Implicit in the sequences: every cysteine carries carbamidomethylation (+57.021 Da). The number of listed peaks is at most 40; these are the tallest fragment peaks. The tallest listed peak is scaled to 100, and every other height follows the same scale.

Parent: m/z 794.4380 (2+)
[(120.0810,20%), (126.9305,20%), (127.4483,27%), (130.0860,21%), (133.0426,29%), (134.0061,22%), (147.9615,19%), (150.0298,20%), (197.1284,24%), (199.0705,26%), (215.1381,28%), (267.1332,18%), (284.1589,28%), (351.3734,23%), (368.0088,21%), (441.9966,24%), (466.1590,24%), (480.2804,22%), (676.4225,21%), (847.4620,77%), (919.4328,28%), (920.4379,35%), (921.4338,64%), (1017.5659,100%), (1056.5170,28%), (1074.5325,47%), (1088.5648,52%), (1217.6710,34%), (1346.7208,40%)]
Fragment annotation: y8 847.4620; y10 +GI 1017.5659; y12 +SL 1217.6710; y13 +E 1346.7208
Best match: QLESLGISLQSSGIR [90%]
Modifications: none; Theoretical neutral mass: 1586.8628 Da; Error: -0.8 ppm; Protein: Kinesin family member 13B (KIF13B, A0A671XLT9); Precursor neutral mass: 1586.861 Da

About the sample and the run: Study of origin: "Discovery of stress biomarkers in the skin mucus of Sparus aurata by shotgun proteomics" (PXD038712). Origin (species): Sparus aurata. The sample: material: skin mucus; treatment: hypoxia. Cleavage enzyme: trypsin. Spectra were acquired on Q Exactive.